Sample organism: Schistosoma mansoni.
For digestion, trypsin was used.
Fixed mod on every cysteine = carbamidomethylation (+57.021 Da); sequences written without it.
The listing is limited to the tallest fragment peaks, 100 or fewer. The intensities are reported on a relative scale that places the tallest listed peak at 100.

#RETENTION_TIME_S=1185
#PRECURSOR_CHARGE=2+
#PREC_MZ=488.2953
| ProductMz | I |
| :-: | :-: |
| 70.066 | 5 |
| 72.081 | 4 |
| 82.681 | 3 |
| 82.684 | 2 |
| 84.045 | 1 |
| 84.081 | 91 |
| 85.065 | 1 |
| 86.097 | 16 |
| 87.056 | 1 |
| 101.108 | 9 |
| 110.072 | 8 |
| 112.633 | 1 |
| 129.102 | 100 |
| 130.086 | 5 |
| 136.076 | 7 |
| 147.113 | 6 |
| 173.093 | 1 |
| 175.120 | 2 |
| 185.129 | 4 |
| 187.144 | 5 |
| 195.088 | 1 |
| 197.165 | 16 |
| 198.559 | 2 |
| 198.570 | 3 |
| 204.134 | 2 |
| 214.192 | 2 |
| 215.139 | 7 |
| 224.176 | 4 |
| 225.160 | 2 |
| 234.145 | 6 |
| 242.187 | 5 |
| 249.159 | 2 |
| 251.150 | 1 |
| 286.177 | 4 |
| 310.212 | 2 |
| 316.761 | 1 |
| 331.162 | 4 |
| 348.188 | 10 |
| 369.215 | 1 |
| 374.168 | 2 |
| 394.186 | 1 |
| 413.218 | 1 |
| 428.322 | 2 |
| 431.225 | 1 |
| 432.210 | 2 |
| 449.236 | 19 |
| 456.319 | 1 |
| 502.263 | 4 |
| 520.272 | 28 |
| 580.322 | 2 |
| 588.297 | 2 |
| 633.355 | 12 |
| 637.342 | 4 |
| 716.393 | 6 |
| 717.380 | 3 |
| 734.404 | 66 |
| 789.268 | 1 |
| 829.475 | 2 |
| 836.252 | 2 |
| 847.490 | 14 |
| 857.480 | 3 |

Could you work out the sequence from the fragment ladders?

The precursor appears at m/z 488.2953 with charge 2+; its neutral mass is 974.576 Da.

y ions read from the C-terminal end; the starting point is water plus a proton (19.018):
y1 147.113: +128.095 = K
y2 234.145: +87.032 = S
y3 348.188: +114.043 = N
y4 449.236: +101.048 = T
y5 520.272: +71.036 = A
y6 633.355: +113.083 = L/I
y7 734.404: +101.049 = T
y8 847.490: +113.086 = L/I
Remaining mass between the last y ion and MH+: 128.09 = K

For the b series, read from the N-terminus and start from a proton (1.007):
b2 242.187: +241.180 = a gap, perhaps K + L/I
b4 456.319: +214.132 = a gap, perhaps L/I + T
b(n) 829.475: +373.156 = a gap (residues unknown)
MH+ less water exceeds the last b ion by 128.10, corresponding to K

The spectrum is assigned to KITIATNSK, calculated mass 974.576 Da. Note that the steps do not separate L from I.

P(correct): 99%
What each peak is:
84.08 → imm(K-NH3)
86.10 → imm(L/I)
87.06 → imm(N)
101.11 → a1
129.10 → y1-H2O
130.09 → y1-NH3
147.11 → y1
173.09 → internal AT
185.13 → internal IA
187.14 → internal IT-CO
214.19 → a2
215.14 → internal IT
224.18 → b2-H2O
225.16 → b2-NH3
234.15 → y2
242.19 → b2
286.18 → internal TIA
331.16 → y3-NH3
348.19 → y3
374.17 → internal ATNS
428.32 → a4
431.23 → y4-H2O
432.21 → y4-NH3
449.24 → y4
456.32 → b4
502.26 → y5-H2O
520.27 → y5
633.36 → y6
716.39 → y7-H2O
717.38 → y7-NH3
734.40 → y7
829.48 → b8
847.49 → y8